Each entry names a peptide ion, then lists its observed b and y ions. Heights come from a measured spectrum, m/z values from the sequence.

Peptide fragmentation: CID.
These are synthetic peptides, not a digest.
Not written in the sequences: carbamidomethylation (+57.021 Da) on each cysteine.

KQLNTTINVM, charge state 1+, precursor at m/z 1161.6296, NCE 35
363.170 | 0.13 (y3) / 370.245 | 1.13 (b3)
476.254 | 0.59 (y4) / 484.288 | 2.42 (b4)
577.301 | 0.31 (y5) / 585.336 | 4.24 (b5)
678.349 | 0.75 (y6) / 686.383 | 7.37 (b6)
792.392 | 2.22 (y7) / 799.467 | 41.77 (b7)
905.476 | 2.83 (y8) / 913.510 | 21.18 (b8)
1012.579 | 100.00 (b9) / 1033.535 | 4.65 (y9)

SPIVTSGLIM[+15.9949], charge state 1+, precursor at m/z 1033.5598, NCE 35
298.176 | 0.51 (b3) / 392.221 | 0.51 (y3)
397.245 | 2.68 (b4) / 449.243 | 0.77 (y4)
498.292 | 4.52 (b5) / 536.275 | 4.83 (y5)
585.324 | 3.48 (b6) / 637.323 | 11.52 (y6)
642.346 | 5.76 (b7) / 736.391 | 8.49 (y7)
755.430 | 67.53 (b8) / 849.475 | 2.17 (y8)
868.514 | 100.00 (b9) / 946.528 | 0.65 (y9)

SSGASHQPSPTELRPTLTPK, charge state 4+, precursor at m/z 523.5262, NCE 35
147.113 | 0.06 (y1) / 173.110 | 0.13 (y3^2+)
175.071 | 2.55 (b2) / 232.093 | 0.31 (b3)
244.166 | 0.34 (y2) / 264.114 | 0.21 (b6^2+)
271.504 | 0.10 (y7^3+) / 280.176 | 0.06 (y5^2+)
303.130 | 0.71 (b4) / 309.199 | 0.13 (y8^3+)
328.143 | 0.73 (b7^2+) / 328.703 | 0.73 (y6^2+)
345.213 | 0.12 (y3) / 352.213 | 0.12 (y9^3+)
376.670 | 0.32 (b8^2+) / 390.162 | 0.12 (b5)
406.753 | 0.54 (y7^2+) / 418.247 | 3.94 (y11^3+)
420.186 | 5.38 (b9^2+) / 447.258 | 0.54 (y12^3+)
458.297 | 0.20 (y4) / 463.295 | 3.56 (y8^2+)
468.712 | 0.30 (b10^2+) / 511.587 | 2.61 (b15^3+)
519.236 | 0.01 (b11^2+) / 522.295 | 0.01 (y14^3+)
527.816 | 0.17 (y9^2+) / 545.269 | 0.11 (b16^3+)
559.345 | 0.11 (y5) / 567.981 | 1.41 (y15^3+)
578.340 | 0.95 (y10^2+) / 582.964 | 0.13 (b17^3+)
583.757 | 0.51 (b12^2+) / 616.646 | 0.21 (b18^3+)
620.671 | 4.46 (y17^3+) / 626.867 | 11.75 (y11^2+)
640.299 | 100.00 (b13^2+) / 648.997 | 0.45 (b19^3+)
655.279 | 1.88 (b7) / 656.398 | 1.17 (y6)
670.383 | 1.11 (y12^2+) / 718.909 | 11.97 (y13^2+)
752.332 | 0.10 (b8) / 782.938 | 0.49 (y14^2+)
812.499 | 0.09 (y7) / 817.400 | 0.11 (b16^2+)
839.364 | 0.54 (b9) / 851.468 | 0.07 (y15^2+)
894.984 | 0.04 (y16^2+) / 924.466 | 0.19 (b18^2+)
925.583 | 0.02 (y8) / 930.502 | 0.01 (y17^2+)
959.013 | 0.01 (y18^2+) / 972.992 | 0.01 (b19^2+)
1002.529 | 0.02 (y19^2+) / 1037.465 | 0.02 (b11)
1252.726 | 0.01 (y11)

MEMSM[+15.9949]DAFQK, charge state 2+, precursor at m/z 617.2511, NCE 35
261.090 | 42.43 (b2) / 275.171 | 5.17 (y2)
378.173 | 0.32 (y6^2+) / 392.131 | 11.13 (b3)
421.689 | 2.12 (y7^2+) / 422.240 | 20.95 (y3)
479.163 | 5.11 (b4) / 487.210 | 36.89 (y8^2+)
493.277 | 14.47 (y4) / 551.731 | 8.64 (y9^2+)
608.304 | 60.35 (y5) / 626.198 | 1.92 (b5)
741.225 | 10.21 (b6) / 755.339 | 10.19 (y6)
812.262 | 8.87 (b7) / 842.371 | 45.63 (y7)
959.331 | 8.88 (b8) / 973.412 | 100.00 (y8)
1087.389 | 12.35 (b9) / 1102.454 | 9.93 (y9)

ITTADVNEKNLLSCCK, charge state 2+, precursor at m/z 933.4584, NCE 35
307.143 | 10.69 (y2) / 316.187 | 2.58 (b3)
387.224 | 4.56 (b4) / 467.174 | 18.73 (y3)
502.251 | 9.70 (b5) / 511.760 | 2.02 (y8^2+)
543.775 | 0.94 (b10^2+) / 554.206 | 73.68 (y4)
576.281 | 1.16 (y9^2+) / 600.317 | 4.97 (b11^2+)
601.319 | 7.78 (b6) / 633.302 | 4.60 (y10^2+)
667.290 | 36.91 (y5) / 682.837 | 33.28 (y11^2+)
700.375 | 3.51 (b13^2+) / 715.362 | 7.91 (b7)
740.350 | 21.69 (y12^2+) / 775.869 | 25.42 (y13^2+)
780.374 | 20.80 (y6) / 780.390 | 20.80 (b14^2+)
826.393 | 100.00 (y14^2+) / 844.405 | 17.97 (b8)
860.406 | 6.99 (b15^2+) / 876.916 | 47.63 (y15^2+)
894.417 | 59.77 (y7) / 972.500 | 4.24 (b9)
1022.512 | 46.17 (y8) / 1086.543 | 9.99 (b10)
1151.555 | 24.82 (y9) / 1199.627 | 19.24 (b11)
1265.598 | 73.83 (y10) / 1312.711 | 37.04 (b12)
1364.666 | 32.03 (y11) / 1399.743 | 8.40 (b13)
1479.693 | 21.36 (y12) / 1550.730 | 5.50 (y13)
1559.773 | 4.96 (b14) / 1651.778 | 5.77 (y14)
1719.804 | 1.53 (b15) / 1752.825 | 0.90 (y15)

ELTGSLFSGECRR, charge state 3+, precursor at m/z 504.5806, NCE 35
166.114 | 0.88 (y2^2+) / 175.119 | 7.01 (y1)
243.134 | 7.11 (b2) / 246.129 | 5.57 (y3^2+)
310.650 | 3.35 (y4^2+) / 331.220 | 3.27 (y2)
339.161 | 12.49 (y5^2+) / 344.182 | 2.71 (b3)
382.677 | 43.61 (y6^2+) / 401.203 | 2.71 (b4)
456.211 | 91.32 (y7^2+) / 488.235 | 11.27 (b5)
512.753 | 79.41 (y8^2+) / 556.269 | 64.95 (y9^2+)
584.780 | 86.93 (y10^2+) / 620.293 | 4.72 (y4)
635.304 | 100.00 (y11^2+) / 669.311 | 10.95 (b12^2+)
677.315 | 7.00 (y5) / 691.846 | 9.25 (y12^2+)
748.388 | 8.53 (b7) / 764.347 | 2.78 (y6)
835.420 | 2.43 (b8) / 892.441 | 0.86 (b9)
911.415 | 1.12 (y7) / 1024.499 | 0.42 (y8)

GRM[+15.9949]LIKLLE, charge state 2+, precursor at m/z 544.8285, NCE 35
214.130 | 2.11 (b2) / 261.145 | 22.08 (y2)
294.170 | 0.43 (b5^2+) / 308.207 | 0.12 (y5^2+)
358.218 | 8.12 (b6^2+) / 361.165 | 1.66 (b3)
364.749 | 0.49 (y6^2+) / 374.229 | 28.03 (y3)
414.760 | 57.47 (b7^2+) / 438.267 | 0.94 (y7^2+)
471.302 | 100.00 (b8^2+) / 474.249 | 6.40 (b4)
502.324 | 15.58 (y4) / 516.318 | 2.10 (y8^2+)
587.333 | 51.27 (b5) / 615.408 | 2.33 (y5)
715.428 | 39.36 (b6) / 728.492 | 1.61 (y6)
828.512 | 27.59 (b7) / 875.527 | 1.99 (y7)
941.596 | 1.82 (b8)

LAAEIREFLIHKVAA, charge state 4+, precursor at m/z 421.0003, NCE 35
161.092 | 1.36 (y2) / 185.128 | 29.79 (b2)
213.471 | 0.26 (y6^3+) / 251.166 | 0.34 (y7^3+)
256.166 | 3.62 (b3) / 260.160 | 0.44 (y3)
263.161 | 11.29 (y5^2+) / 300.188 | 0.41 (y8^3+)
319.703 | 7.24 (y6^2+) / 327.700 | 0.43 (b6^2+)
343.203 | 3.70 (y9^3+) / 376.245 | 4.08 (y7^2+)
385.208 | 8.04 (b4) / 388.255 | 4.35 (y4)
392.222 | 3.76 (b7^2+) / 395.236 | 3.15 (y10^3+)
431.915 | 1.88 (b11^3+) / 432.931 | 100.00 (y11^3+)
449.779 | 3.93 (y8^2+) / 465.756 | 4.83 (b8^2+)
474.614 | 0.25 (b12^3+) / 498.292 | 0.14 (b5)
514.300 | 0.79 (y9^2+) / 522.298 | 5.02 (b9^2+)
525.314 | 21.90 (y5) / 531.315 | 2.69 (b14^3+)
578.840 | 0.49 (b10^2+) / 638.398 | 5.23 (y6)
647.369 | 0.15 (b11^2+) / 648.893 | 4.64 (y11^2+)
711.417 | 0.34 (b12^2+) / 713.414 | 8.41 (y12^2+)
748.933 | 1.56 (y13^2+) / 751.482 | 1.34 (y7)
783.436 | 0.13 (b7) / 784.451 | 0.08 (y14^2+)
796.470 | 0.08 (b14^2+) / 898.551 | 0.08 (y8)
930.504 | 4.35 (b8) / 1043.588 | 1.32 (b9)

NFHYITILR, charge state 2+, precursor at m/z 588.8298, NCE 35
175.119 | 0.72 (y1) / 262.119 | 0.93 (b2)
288.203 | 1.45 (y2) / 308.213 | 0.04 (y5^2+)
338.166 | 0.15 (b5^2+) / 388.690 | 0.05 (b6^2+)
389.745 | 0.10 (y6^2+) / 399.178 | 9.39 (b3)
401.287 | 2.53 (y3) / 445.232 | 0.08 (b7^2+)
458.274 | 100.00 (y7^2+) / 501.774 | 0.09 (b8^2+)
502.335 | 11.15 (y4) / 531.808 | 8.37 (y8^2+)
562.241 | 14.18 (b4) / 615.419 | 25.78 (y5)
675.325 | 4.52 (b5) / 776.373 | 1.37 (b6)
778.482 | 46.26 (y6) / 889.457 | 0.89 (b7)
915.541 | 15.30 (y7) / 1002.541 | 1.60 (b8)
1062.609 | 0.13 (y8)

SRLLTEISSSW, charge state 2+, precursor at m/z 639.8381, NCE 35
205.097 | 18.65 (y1) / 244.140 | 3.81 (b2)
286.182 | 0.09 (b5^2+) / 292.129 | 28.27 (y2)
357.224 | 2.44 (b3) / 379.161 | 8.54 (y3)
407.245 | 1.70 (b7^2+) / 450.761 | 2.96 (b8^2+)
466.193 | 40.19 (y4) / 470.309 | 17.38 (b4)
494.277 | 3.34 (b9^2+) / 537.793 | 7.07 (b10^2+)
571.356 | 13.05 (b5) / 579.277 | 14.79 (y5)
596.322 | 0.51 (y10^2+) / 700.399 | 23.44 (b6)
708.320 | 7.54 (y6) / 809.368 | 10.58 (y7)
813.483 | 100.00 (b7) / 900.515 | 31.76 (b8)
922.452 | 1.54 (y8) / 987.547 | 29.59 (b9)
1035.536 | 4.03 (y9) / 1074.579 | 54.54 (b10)

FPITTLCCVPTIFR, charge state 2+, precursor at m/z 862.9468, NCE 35
245.128 | 0.69 (b2) / 322.187 | 7.03 (y2)
358.213 | 4.95 (b3) / 435.271 | 4.96 (y3)
459.260 | 7.11 (b4) / 526.754 | 3.50 (y8^2+)
536.319 | 3.93 (y4) / 560.308 | 5.95 (b5)
583.296 | 1.60 (y9^2+) / 633.372 | 100.00 (y5)
673.392 | 13.76 (b6) / 684.344 | 4.26 (y11^2+)
732.440 | 18.68 (y6) / 740.886 | 4.66 (y12^2+)
789.413 | 20.02 (y13^2+) / 833.423 | 13.24 (b7)
892.471 | 30.69 (y7) / 993.453 | 5.95 (b8)
1052.502 | 62.74 (y8) / 1092.522 | 24.44 (b9)
1165.586 | 28.83 (y9) / 1189.574 | 2.94 (b10)
1266.633 | 25.68 (y10) / 1290.622 | 2.94 (b11)
1367.681 | 30.76 (y11) / 1403.706 | 6.32 (b12)
1480.765 | 7.07 (y12) / 1550.775 | 3.14 (b13)
1577.818 | 0.14 (y13)

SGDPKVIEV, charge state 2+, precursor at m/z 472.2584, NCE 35
145.061 | 3.34 (b2) / 243.121 | 2.47 (b5^2+)
247.129 | 13.29 (y2) / 260.088 | 25.59 (b3)
292.656 | 0.08 (b6^2+) / 342.718 | 3.93 (y6^2+)
349.198 | 3.61 (b7^2+) / 357.140 | 2.91 (b4)
360.213 | 3.86 (y3) / 400.232 | 7.42 (y7^2+)
413.719 | 52.39 (b8^2+) / 459.281 | 0.83 (y4)
485.235 | 1.38 (b5) / 584.304 | 8.11 (b6)
587.376 | 0.81 (y5) / 684.429 | 34.25 (y6)
697.388 | 54.64 (b7) / 799.456 | 5.10 (y7)
826.430 | 100.00 (b8) / 856.477 | 0.67 (y8)

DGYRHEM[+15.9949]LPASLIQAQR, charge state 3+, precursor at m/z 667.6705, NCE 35
303.178 | 7.06 (y2) / 308.182 | 3.62 (y5^2+)
315.143 | 3.51 (b5^2+) / 336.119 | 2.16 (b3)
374.215 | 18.03 (y3) / 379.664 | 14.98 (b6^2+)
408.240 | 4.10 (y7^2+) / 453.182 | 89.89 (b7^2+)
492.220 | 44.63 (b4) / 492.285 | 44.63 (y9^2+)
502.273 | 60.40 (y4) / 509.724 | 100.00 (b8^2+)
558.251 | 34.42 (b9^2+) / 593.769 | 65.77 (b10^2+)
615.357 | 99.32 (y5) / 622.345 | 21.79 (y11^2+)
629.279 | 53.81 (b5) / 637.285 | 58.64 (b11^2+)
686.866 | 3.92 (y12^2+) / 693.827 | 32.20 (b12^2+)
728.441 | 33.40 (y6) / 750.369 | 40.99 (b13^2+)
755.396 | 12.16 (y13^2+) / 758.322 | 12.12 (b6)
814.398 | 30.25 (b14^2+) / 815.473 | 71.34 (y7)
833.446 | 5.80 (y14^2+) / 849.917 | 13.05 (b15^2+)
886.510 | 33.98 (y8) / 905.357 | 16.19 (b7)
913.946 | 21.72 (b16^2+) / 914.978 | 8.37 (y15^2+)
943.489 | 4.10 (y16^2+) / 983.563 | 90.53 (y9)
1018.441 | 51.81 (b8) / 1096.647 | 5.79 (y10)
1115.494 | 1.53 (b9) / 1186.531 | 2.52 (b10)
1243.683 | 0.57 (y11) / 1273.563 | 0.75 (b11)
1386.647 | 1.55 (b12) / 1499.731 | 0.26 (b13)
1509.784 | 0.30 (y13)